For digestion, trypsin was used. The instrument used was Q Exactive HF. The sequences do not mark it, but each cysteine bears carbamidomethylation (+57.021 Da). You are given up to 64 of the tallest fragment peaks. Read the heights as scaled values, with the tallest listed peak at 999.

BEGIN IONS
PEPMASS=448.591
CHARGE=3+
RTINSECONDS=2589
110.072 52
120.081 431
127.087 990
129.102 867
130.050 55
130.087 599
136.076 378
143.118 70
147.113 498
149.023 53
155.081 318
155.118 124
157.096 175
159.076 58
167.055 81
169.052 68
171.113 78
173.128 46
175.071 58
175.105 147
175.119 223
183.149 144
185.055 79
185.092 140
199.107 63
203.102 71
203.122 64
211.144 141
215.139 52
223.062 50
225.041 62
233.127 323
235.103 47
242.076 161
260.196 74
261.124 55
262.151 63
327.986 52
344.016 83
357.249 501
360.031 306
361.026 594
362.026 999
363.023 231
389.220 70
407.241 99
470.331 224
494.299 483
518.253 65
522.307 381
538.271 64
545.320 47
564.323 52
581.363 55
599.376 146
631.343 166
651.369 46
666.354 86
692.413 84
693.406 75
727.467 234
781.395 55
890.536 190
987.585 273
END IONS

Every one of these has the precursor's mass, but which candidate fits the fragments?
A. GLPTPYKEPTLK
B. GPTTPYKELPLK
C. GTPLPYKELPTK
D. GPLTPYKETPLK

Choice B, GPTTPYKELPLK.

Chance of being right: 0.99
Ion assignments: 147.113 y1, 260.196 y2, 357.249 y3, 470.331 y4, 599.376 y5, 727.467 y6, 890.536 y7, 987.585 y8, 494.299 y8^2, 155.081 b2, 129.102 y1-H2O, 130.087 y1-NH3, 581.363 y5-H2O, 127.087 a2, 389.220 internal PYK, 631.343 internal PYKEL, 136.076 imm(Y)